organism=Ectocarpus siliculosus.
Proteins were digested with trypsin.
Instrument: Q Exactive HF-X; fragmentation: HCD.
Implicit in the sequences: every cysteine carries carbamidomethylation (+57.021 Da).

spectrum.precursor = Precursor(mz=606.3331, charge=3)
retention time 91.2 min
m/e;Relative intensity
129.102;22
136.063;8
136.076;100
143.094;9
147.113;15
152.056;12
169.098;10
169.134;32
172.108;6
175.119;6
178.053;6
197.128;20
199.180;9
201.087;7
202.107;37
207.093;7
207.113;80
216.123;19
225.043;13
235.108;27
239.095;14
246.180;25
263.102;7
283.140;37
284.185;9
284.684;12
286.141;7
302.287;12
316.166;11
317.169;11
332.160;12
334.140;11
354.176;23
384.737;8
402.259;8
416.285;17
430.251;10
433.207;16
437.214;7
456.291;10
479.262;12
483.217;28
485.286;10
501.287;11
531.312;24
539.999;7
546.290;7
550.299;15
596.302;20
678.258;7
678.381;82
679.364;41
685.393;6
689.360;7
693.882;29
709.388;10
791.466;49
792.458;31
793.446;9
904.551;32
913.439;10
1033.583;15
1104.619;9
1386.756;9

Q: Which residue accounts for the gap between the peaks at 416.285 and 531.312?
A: Here the gap is 115.027, a match for aspartate (D) with its residue mass of 115.027.

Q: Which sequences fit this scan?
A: AYPVPGQAELIFDAVVK
Chance of being right: 0.99

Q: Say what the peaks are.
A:
  129.10 y1-H2O
  136.08 imm(Y)
  147.11 y1
  169.13 int. PV-CO
  197.13 int. PV
  201.09 int. AE
  207.11 a2
  235.11 b2
  246.18 y2
  263.10 int. FD
  283.14 int. PGQ
  286.14 int. DAV
  332.16 b3
  334.14 int. FDA
  354.18 int. PGQA
  416.29 y4
  433.21 int. FDAV
  479.26 int. PVPGQ
  483.22 int. PGQAE
  531.31 y5
  550.30 int. PVPGQA
  596.30 int. PGQAEL
  678.38 y6
  693.88 y13(2+)
  791.47 y7
  904.55 y8
  913.44 b9
  1033.58 y9
  1104.62 y10
  1386.76 y13

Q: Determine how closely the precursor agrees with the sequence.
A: The computed m/z is 606.3330; the error is therefore +0.2 ppm.